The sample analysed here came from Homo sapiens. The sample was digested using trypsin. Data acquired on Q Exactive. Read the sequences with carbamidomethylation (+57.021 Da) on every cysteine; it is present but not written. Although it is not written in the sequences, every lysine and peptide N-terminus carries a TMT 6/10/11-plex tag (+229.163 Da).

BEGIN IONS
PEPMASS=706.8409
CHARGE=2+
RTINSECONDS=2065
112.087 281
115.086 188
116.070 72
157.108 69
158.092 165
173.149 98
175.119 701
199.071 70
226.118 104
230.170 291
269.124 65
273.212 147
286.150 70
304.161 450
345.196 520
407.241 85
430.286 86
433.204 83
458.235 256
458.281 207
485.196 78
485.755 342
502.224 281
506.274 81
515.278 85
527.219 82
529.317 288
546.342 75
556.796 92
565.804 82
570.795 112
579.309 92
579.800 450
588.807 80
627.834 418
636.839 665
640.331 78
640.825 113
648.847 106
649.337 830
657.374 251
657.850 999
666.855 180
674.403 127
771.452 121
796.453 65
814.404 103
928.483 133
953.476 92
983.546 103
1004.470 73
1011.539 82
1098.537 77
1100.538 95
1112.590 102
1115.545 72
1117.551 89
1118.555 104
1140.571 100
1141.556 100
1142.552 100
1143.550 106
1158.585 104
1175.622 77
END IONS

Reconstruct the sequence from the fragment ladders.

For the precursor at m/z 706.8409 in charge state 2+, the neutral mass is 1411.667 Da.

Here is the y series, read from the C-terminus and starting from water plus a proton (19.018):
y1 175.119: +156.101 = R
y2 304.161: +129.042 = E
y3 433.204: +129.043 = E
The last y ion falls 979.47 short of MH+, which corresponds to residues left unassigned

b series from the N-terminal end, starting value H+ (1.007):
b1 345.196: +344.189 = D with the terminal +229.16
b2 458.281: +113.085 = L/I
b3 529.317: +71.036 = A
b4 657.374: +128.057 = Q

Given the precursor mass, the b ion at 657.374 and the y ion at 433.204 break bonds that are 323.10 apart: possibly C(+57.02) + Y

Result: DLAQ<gap 323.10>EER, incomplete where a mass is shown. I and L are not distinguished.

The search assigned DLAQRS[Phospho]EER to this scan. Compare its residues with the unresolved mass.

323.10 Da is RS[Phospho], whose residues add up to 323.099.
Calculated mass 1411.666 Da; observed 1411.667 Da.

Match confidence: 99%
Identified fragments: 112.087 is immonium R-NH3, 157.108 is y1-H2O, 158.092 is y1-NH3, 175.119 is y1, 230.170 is whole tag, 286.150 is y2-H2O, 304.161 is y2, 345.196 is b1, 407.241 is b5 2+, 430.286 is a2, 433.204 is y3, 458.281 is b2, 485.755 is y8-H3PO4 2+, 502.224 is y4-H3PO4, 506.274 is b7-H3PO4 2+, 529.317 is b3, 570.795 is b8-H3PO4 2+, 657.374 is b4, 657.850 is p-H3PO4 2+, 796.453 is b5-NH3, 1011.539 is b7-H3PO4, 1140.571 is b8-H3PO4